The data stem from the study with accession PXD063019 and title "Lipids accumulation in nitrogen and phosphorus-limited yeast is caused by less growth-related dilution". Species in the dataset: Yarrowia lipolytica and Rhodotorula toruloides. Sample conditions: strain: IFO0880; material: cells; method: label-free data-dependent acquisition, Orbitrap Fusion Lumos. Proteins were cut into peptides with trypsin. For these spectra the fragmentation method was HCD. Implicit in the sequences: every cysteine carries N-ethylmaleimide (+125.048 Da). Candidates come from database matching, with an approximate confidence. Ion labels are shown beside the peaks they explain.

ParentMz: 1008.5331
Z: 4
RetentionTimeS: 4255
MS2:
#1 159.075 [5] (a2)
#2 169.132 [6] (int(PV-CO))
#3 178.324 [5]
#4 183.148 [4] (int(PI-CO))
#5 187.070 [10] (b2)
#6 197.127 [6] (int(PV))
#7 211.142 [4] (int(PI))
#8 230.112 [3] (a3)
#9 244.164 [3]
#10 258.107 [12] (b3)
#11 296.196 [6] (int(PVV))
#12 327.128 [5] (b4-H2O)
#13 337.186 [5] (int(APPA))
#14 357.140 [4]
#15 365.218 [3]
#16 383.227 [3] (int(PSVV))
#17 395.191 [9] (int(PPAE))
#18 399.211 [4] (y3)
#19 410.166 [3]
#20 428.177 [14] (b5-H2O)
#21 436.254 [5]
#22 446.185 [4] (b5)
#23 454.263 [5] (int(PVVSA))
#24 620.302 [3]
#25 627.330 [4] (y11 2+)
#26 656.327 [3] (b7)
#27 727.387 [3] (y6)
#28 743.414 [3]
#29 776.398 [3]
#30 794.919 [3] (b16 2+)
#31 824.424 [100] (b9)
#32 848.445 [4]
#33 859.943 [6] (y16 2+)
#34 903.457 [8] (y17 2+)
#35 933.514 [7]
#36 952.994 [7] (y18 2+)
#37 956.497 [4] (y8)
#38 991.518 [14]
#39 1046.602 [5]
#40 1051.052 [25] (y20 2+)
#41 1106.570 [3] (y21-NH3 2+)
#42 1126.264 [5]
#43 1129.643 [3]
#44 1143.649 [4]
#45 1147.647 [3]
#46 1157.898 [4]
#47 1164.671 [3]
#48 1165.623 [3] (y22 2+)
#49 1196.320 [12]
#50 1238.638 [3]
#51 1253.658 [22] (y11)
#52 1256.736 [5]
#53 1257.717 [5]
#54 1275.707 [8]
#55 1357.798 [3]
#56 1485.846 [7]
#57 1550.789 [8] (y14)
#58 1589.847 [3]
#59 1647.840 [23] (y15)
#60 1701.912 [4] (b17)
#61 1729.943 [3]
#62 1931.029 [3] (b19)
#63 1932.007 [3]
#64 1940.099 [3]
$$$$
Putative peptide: DAASTPIPAERPPSVVITQPVVSAPPAEPSLTQSQISHR (fairly high)
Theoretical neutral mass: 4030.1124 Da | Intensity explained: 71% | Bond coverage: 17 of 38 | Protein: non-specific serine/threonine protein kinase (FGENESH: predicted gene_13.264, A0A0K3CNL3) | Species: Rhodotorula toruloides | Neutral mass: 4030.103 Da | Stretches of unproven order: D1-A2, S4-T5, P6-I7, P8-A9, E10-V16, T18-Q19, P20-V21, P26-E28, P29-L31, T32-Q33, S34-I36, S37-R39